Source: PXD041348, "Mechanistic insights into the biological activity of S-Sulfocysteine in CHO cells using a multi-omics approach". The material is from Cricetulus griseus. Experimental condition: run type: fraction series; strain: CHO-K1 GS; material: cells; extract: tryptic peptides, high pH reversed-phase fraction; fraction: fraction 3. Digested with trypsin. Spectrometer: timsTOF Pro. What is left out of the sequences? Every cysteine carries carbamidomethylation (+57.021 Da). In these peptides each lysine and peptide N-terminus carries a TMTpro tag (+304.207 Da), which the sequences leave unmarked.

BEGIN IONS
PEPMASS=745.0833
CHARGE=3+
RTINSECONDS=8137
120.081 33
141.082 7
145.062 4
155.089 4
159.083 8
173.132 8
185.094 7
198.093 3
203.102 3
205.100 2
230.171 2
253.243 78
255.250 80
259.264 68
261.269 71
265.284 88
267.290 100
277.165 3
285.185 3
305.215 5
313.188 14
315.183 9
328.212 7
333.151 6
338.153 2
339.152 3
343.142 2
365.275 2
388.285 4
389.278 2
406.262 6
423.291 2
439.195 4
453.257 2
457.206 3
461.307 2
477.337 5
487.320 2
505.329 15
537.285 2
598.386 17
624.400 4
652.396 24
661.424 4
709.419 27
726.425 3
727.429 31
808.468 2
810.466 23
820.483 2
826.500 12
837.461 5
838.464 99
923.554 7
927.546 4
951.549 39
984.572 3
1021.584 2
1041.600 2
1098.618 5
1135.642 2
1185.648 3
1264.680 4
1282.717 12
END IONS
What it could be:
  TVFGELPSGGGTVEKF 99%
Chemical formula: C90[13C]14H163N19[15N]4O30; Theoretical neutral mass: 2232.2287 Da; Intensity explained: 39%; Bond coverage: 14 of 15; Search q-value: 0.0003; Organism: Cricetulus griseus; Precursor neutral mass: 2232.228 Da; Stretches of unproven order: K15-F16
Assignments: y2+ at 598.386 | y3+ at 727.429 | y4+ at 826.500 | y5+ at 927.546 | y6+ at 984.572 | y7+ at 1041.600 | y8+ at 1098.618 | y9+ at 1185.648 | y10+ at 1282.717 | b1+ at 406.262 | b2+ at 505.329 | b3+ at 652.396 | b4+ at 709.419 | b5+ at 838.464 | b6+ at 951.549 | b8+ at 1135.642 | y10-H2O+ at 1264.680 | b2-H2O+ at 487.320 | a2+ at 477.337 | a3+ at 624.400 | a5+ at 810.466 | a6+ at 923.554 | internal PSGGGT at 457.206 | internal VEK at 661.424 | imm. F at 120.081 | whole tag at 305.215